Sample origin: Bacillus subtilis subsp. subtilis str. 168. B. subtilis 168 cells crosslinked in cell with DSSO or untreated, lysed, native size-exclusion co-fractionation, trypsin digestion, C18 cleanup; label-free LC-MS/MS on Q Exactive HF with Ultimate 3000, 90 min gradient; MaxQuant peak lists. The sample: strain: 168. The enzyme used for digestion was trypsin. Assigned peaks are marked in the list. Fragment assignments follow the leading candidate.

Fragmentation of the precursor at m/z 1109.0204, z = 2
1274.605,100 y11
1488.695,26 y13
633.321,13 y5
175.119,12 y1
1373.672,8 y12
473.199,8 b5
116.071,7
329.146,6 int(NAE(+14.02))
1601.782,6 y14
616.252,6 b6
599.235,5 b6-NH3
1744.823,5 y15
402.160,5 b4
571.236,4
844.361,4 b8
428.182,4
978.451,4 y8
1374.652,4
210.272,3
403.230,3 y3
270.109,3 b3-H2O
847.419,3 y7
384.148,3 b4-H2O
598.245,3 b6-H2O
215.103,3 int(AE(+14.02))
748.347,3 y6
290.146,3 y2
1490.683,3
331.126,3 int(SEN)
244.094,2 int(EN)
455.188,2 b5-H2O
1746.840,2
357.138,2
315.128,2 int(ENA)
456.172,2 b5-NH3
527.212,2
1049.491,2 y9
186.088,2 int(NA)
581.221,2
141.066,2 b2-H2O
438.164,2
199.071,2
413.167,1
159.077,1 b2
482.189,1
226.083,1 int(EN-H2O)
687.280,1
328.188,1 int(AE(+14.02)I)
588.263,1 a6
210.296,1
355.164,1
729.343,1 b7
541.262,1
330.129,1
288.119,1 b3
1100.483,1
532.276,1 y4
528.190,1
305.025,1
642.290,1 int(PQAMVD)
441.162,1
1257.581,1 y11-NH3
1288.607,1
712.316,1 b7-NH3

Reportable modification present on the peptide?
The answer is yes: methylation on E6.

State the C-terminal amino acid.
Arginine, R.

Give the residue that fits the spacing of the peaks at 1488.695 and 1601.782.
Gap: 113.087 | Match: leucine or isoleucine (L/I) | Residue mass: 113.084

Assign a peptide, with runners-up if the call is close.
ASENAE(+14.02)IDVPQAMVDTELDR, 90%

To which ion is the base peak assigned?
m/z 1274.605 is identified as y11, representing the last 11 residues (PQAMVDTELDR), charge 1+.

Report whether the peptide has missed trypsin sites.
Missed cleavages: none.

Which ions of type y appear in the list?
y1, y2, y3, y4, y5, y6, y7, y8, y9, y11, y12, y13, y14 and y15.

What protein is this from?
Trigger factor (tig, P80698), residues 296 to 315.